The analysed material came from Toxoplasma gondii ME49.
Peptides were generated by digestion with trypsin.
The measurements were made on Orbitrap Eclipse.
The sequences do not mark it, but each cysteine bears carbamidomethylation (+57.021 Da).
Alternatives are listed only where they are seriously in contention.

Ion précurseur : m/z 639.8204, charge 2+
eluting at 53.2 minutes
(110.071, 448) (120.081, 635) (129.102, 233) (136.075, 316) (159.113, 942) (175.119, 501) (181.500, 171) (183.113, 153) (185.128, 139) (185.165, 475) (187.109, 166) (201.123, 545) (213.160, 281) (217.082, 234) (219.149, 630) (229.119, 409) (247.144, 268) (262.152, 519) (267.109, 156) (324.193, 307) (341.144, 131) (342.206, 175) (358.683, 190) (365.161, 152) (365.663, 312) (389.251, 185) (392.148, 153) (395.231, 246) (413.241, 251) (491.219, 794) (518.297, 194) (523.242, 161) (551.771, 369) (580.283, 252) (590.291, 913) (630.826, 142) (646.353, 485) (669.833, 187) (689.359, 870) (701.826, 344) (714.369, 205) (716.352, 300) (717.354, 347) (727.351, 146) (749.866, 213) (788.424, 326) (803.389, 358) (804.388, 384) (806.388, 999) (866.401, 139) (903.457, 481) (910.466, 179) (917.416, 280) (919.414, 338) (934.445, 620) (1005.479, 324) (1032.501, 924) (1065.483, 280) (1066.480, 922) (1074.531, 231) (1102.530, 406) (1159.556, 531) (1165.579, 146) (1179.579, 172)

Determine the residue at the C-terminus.
It is arginine (R).

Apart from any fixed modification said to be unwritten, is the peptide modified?
No modifications to list.

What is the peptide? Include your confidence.
VFEDVVVGGDSR
Assignment confidence: 0.99

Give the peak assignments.
175.12 (y1 +R), 262.15 (y2 +S), 903.46 (y9), 1032.50 (y10 +E), 1179.58 (y11 +F), 247.14 (b2 +VF), 491.22 (b4 +ED), 590.29 (b5 +V), 689.36 (b6 +V), 788.42 (b7 +V), 219.15 (a2), 630.83 (precursor-H2O(2+)), 392.15 (int FED), 413.24 (int DVVV), 120.08 (F immonium)

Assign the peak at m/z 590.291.
The signal at m/z 590.291 is annotated b5: the first 5 residues (VFEDV), charge 1+.

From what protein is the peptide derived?
DEAD/DEAH box helicase domain-containing protein (TGME49_294350, A0A125YTI6), residues 352 to 363.

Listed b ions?
b2, b4, b5, b6 and b7.

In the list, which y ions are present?
y1, y2, y9, y10 and y11.